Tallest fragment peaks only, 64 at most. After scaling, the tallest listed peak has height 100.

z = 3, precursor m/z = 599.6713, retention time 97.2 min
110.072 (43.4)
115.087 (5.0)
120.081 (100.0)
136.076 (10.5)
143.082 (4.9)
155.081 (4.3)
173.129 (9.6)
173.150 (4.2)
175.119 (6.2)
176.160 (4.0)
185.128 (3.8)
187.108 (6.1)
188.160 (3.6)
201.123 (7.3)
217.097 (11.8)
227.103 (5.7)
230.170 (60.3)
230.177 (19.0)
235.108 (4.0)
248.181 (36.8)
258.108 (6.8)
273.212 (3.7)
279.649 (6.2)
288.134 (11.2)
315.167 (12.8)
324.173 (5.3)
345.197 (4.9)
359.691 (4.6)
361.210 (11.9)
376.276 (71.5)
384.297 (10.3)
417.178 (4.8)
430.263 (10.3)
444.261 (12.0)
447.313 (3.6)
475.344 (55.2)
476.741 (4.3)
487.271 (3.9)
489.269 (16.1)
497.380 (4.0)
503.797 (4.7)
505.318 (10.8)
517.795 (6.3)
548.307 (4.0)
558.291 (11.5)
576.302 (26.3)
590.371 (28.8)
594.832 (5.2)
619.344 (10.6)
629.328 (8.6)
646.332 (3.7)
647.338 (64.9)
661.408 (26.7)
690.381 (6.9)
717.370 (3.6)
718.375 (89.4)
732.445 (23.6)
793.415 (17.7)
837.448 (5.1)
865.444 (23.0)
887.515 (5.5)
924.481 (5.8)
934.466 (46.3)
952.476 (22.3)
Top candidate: (tmt)-MQSAAFSIAADVK(tmt)
Estimated probability: 0.99
Not ruled out: nothing close
PTMs: a TMT 6/10/11-plex tag on the N-terminus and a TMT 6/10/11-plex tag on K13; Elemental formula: C74[13C]8H135N17[15N]2O23S; Calculated mass: 1795.9908 Da; Precursor mass error: +0.7 ppm; Matched intensity: 72%; From protein: YLP motif-containing protein 1 (YLPM1, P49750); Organism: Homo sapiens
Assignments: 376.276 y(1) | 475.344 y(2) | 590.371 y(3) | 661.408 y(4) | 732.445 y(5) | 361.210 b(1) | 489.269 b(2) | 576.302 b(3) | 647.338 b(4) | 718.375 b(5) | 865.444 b(6) | 952.476 b(7) | 558.291 b(3)-H2O | 629.328 b(4)-H2O | 934.466 b(7)-H2O | 548.307 a(3) | 619.344 a(4) | 690.381 a(5) | 837.448 a(6) | 924.481 a(7) | 115.087 internal-AA-CO | 143.082 internal-AA | 173.129 internal-SI-CO | 185.128 internal-IA | 201.123 internal-SI | 217.097 internal-FS-H2O | 235.108 internal-FS | 258.108 internal-AAD | 120.081 F immonium | 230.170 whole tag

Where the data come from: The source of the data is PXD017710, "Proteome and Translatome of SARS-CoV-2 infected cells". The origin of the sample is Homo sapiens. Experimental condition: run type: fraction series; material: cells; fraction: 6. Proteolytic enzyme: trypsin. Instrument used: Q Exactive HF. Fragmentation used: HCD.